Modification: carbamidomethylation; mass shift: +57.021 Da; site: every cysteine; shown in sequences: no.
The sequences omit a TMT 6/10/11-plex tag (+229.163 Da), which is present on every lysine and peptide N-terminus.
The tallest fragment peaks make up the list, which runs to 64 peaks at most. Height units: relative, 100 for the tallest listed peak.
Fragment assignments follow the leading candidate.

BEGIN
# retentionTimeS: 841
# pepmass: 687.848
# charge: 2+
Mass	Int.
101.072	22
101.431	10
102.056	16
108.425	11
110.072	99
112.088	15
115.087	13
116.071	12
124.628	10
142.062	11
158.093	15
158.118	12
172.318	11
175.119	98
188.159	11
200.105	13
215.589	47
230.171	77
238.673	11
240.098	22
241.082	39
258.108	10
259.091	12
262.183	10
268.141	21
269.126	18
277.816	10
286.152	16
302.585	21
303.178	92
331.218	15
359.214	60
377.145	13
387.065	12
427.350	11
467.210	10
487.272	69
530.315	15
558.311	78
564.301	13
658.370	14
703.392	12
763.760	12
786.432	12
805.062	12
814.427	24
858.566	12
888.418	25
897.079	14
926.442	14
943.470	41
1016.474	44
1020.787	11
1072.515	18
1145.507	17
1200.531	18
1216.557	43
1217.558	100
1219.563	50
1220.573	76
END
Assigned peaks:
m/z 175.119: y(1)+ +R
m/z 303.178: y(2)+ +Q
m/z 888.418: y(7)+
m/z 1016.474: y(8)+ +Q
m/z 359.214: b(1)+ +E
m/z 487.272: b(2)+ +Q
m/z 558.311: b(3)+ +A
m/z 814.427: b(5)+ +QQ
m/z 943.470: b(6)+ +E
m/z 1072.515: b(7)+ +E
m/z 158.093: y(1)-NH3+
m/z 286.152: y(2)-NH3+
m/z 926.442: b(6)-NH3+
m/z 331.218: a(1)+
m/z 530.315: a(3)+
m/z 786.432: a(5)+
m/z 101.072: Q immonium
m/z 102.056: E immonium
m/z 112.088: R-NH3 immonium
m/z 230.171: cleaved tag
First choice: EQAQQEEQR (confidence 99%)
Modifications: only the fixed ones
Explained intensity: 47%
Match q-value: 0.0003
Protein: Transcription factor EB (Tfeb, Q9R210)

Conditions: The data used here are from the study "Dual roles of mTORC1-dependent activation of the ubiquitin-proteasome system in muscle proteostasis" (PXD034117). Sample organism: Mus musculus. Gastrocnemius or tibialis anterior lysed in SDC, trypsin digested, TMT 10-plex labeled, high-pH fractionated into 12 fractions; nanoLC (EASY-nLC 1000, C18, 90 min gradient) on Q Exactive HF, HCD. Sample details: material: skeletal muscle. The peptides come from proteins digested with trypsin. The data come from Q Exactive HF.